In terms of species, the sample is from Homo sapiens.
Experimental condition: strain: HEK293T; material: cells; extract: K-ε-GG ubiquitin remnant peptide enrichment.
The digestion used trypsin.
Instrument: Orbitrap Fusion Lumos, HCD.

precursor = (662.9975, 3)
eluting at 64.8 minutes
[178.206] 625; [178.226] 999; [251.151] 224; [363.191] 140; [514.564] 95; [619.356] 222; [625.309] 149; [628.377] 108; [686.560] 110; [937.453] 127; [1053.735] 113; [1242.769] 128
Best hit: LHGLDEEAEQK[+114.0429]LFSEK (prob. 55%)
Assigned peaks:
m/z 251.151: b2
m/z 363.191: y3
m/z 937.453: y15++